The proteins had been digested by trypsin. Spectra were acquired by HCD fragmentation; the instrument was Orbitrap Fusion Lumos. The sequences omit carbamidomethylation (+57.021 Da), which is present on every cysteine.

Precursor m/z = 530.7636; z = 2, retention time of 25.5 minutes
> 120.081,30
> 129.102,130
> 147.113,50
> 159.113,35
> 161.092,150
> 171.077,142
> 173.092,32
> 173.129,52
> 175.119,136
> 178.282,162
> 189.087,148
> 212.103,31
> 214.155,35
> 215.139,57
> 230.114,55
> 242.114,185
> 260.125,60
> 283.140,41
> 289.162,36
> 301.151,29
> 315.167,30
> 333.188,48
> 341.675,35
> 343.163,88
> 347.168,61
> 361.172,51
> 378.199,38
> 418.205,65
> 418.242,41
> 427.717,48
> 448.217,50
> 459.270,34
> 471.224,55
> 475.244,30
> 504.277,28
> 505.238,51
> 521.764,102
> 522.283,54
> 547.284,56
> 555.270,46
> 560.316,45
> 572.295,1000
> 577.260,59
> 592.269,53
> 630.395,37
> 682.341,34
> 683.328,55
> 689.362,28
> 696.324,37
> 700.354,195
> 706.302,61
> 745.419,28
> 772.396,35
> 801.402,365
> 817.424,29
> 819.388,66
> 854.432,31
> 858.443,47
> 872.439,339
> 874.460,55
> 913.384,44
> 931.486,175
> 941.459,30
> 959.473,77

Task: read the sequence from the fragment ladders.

Converting the precursor at m/z 530.7636 (2+) to neutral mass gives 1059.513 Da.

From a start of water plus a proton (19.018), the y ions read from the C-terminal end:
y1 175.119: +156.101 = R
y2 289.162: +114.043 = N
y3 475.244: +186.082 = W
y4 572.295: +97.051 = P
y5 700.354: +128.059 = Q
y6 801.402: +101.048 = T
y7 872.439: +71.037 = A
y8 959.473: +87.034 = S
Taking the last y ion from MH+ leaves 101.05 = T

b-ion ladder, read starting at the N-terminus, from a single proton (1.007):
b2 189.087: +188.080 = a gap that may be G + M, or S + T (this step gives no order)
b3 260.125: +71.038 = A
b4 361.172: +101.047 = T

The spectrum is assigned to TSATQPWNR, calculated mass 1059.510 Da.

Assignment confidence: 99%
Peak identities: [(161.092, "a2"), (171.077, "b2-H2O"), (173.092, "internal AT"), (175.119, "y1"), (189.087, "b2"), (212.103, "internal TQ-H2O"), (230.114, "internal TQ"), (242.114, "b3-H2O"), (260.125, "b3"), (283.140, "internal ATQ-H2O"), (289.162, "y2"), (301.151, "internal ATQ"), (343.163, "b4-H2O"), (361.172, "b4"), (427.717, "y7-H2O++"), (471.224, "b5-H2O"), (475.244, "y3"), (555.270, "y4-NH3"), (572.295, "y4"), (683.328, "y5-NH3"), (700.354, "y5"), (801.402, "y6"), (854.432, "y7-H2O"), (872.439, "y7"), (941.459, "y8-H2O"), (959.473, "y8")]